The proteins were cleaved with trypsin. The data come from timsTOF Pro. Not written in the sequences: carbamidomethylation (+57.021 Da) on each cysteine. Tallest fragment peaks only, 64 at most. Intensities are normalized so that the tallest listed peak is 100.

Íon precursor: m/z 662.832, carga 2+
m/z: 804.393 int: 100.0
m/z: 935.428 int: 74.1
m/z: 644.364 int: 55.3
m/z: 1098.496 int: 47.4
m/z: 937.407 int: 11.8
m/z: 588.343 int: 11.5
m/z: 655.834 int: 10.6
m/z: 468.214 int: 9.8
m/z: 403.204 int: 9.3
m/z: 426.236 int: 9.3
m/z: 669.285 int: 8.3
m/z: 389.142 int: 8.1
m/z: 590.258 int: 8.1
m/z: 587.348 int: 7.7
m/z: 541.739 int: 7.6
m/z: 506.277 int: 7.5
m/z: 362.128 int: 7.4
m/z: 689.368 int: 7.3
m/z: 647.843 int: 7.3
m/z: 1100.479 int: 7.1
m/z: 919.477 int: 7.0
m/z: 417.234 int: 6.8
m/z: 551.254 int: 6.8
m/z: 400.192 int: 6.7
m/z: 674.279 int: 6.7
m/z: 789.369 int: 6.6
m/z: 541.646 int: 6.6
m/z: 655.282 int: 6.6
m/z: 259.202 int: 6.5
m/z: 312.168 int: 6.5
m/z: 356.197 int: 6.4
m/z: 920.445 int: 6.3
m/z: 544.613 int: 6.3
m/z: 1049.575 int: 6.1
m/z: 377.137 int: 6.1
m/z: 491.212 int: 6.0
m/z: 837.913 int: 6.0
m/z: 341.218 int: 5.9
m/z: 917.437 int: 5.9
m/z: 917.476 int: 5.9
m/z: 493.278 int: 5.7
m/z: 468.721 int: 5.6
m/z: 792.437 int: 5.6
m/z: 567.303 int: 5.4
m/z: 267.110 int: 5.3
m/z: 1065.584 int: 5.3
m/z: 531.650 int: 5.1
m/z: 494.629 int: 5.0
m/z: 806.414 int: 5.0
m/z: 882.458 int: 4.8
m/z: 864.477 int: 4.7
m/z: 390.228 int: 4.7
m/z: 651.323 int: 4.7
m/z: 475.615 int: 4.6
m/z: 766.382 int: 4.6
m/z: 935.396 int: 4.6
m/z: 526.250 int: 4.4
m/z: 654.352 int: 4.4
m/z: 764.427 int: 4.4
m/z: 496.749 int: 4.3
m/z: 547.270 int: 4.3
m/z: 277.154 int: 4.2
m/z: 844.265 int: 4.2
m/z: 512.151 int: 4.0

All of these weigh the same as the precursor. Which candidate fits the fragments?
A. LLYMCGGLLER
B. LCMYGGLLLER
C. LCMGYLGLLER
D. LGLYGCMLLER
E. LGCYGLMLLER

Option A. Match counts for b and y ions: 5 for A, 0 for B, 1 for C, 0 for D and 0 for E.

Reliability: 99%
Matched peaks: LY internal at 277.154; b3 at 390.228; y3 at 417.234; y8^2 at 468.214; y5 at 587.348; y6 at 644.364; y7 at 804.393; y8-H2O at 917.437; y8 at 935.428; y9 at 1098.496